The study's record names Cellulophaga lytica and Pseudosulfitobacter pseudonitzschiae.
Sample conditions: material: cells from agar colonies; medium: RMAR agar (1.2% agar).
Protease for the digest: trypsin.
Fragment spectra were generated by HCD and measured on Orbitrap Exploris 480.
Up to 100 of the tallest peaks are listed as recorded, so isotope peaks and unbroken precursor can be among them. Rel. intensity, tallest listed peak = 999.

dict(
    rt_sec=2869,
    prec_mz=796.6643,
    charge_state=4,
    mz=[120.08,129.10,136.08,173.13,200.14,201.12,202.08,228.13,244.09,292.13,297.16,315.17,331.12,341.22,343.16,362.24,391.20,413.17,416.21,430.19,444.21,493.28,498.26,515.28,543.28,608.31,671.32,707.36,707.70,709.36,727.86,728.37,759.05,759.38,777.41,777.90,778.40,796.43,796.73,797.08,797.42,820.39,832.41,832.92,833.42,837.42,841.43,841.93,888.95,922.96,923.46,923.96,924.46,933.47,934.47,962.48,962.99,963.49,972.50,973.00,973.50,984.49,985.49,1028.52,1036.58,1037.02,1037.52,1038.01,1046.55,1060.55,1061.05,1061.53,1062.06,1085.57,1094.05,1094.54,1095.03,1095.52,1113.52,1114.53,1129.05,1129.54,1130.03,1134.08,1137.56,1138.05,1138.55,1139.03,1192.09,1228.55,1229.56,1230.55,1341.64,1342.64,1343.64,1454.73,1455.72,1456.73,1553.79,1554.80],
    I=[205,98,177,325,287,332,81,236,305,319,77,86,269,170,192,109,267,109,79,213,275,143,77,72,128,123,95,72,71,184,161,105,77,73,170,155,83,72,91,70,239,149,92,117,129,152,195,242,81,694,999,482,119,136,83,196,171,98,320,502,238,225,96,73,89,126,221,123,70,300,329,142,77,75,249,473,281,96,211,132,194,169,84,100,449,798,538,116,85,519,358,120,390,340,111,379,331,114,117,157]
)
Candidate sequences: {"NIIVAYQDFPVFQEYAAEHFLEKVNAK": "90%"}
Formula: C150H219N35O42; Explained intensity: 14%; Bond coverage: 7 of 26; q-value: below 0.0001; From protein: beta-N-acetylhexosaminidase (Celly_0240, F0RH37); Protein's organism: Cellulophaga lytica; Neutral mass: 3182.628 Da; Stretches of unproven order: N1-I2, V4-Y6, Q7-D8, P10-V11, Q13-K27
Ion assignments: 120.08 [imm. F], 129.10 [y1-H2O], 136.08 [imm. Y], 200.14 [a2], 201.12 [y2-NH3], 228.13 [b2], 315.17 [y3-NH3], 341.22 [b3], 707.36 [y18+++], 837.42 [y21+++], 888.95 [y15++], 962.48 [y16++], 1060.55 [y18++], 1061.05 [y18++ iso1], 1134.08 [y19++]
Probably co-isolated: ISNEVYQVLLDEFQTDMSKK, 3+, precursor 796.40. Ions: 362.24 [y3], 444.21 [b4], 493.28 [y4], 543.28 [b5], 608.31 [y5], 709.36 [y6], 933.47 [b8], 984.49 [y8], 1046.55 [b9], 1113.52 [y9], 1228.55 [y10], 1341.64 [y11], 1454.73 [y12], 1553.79 [y13]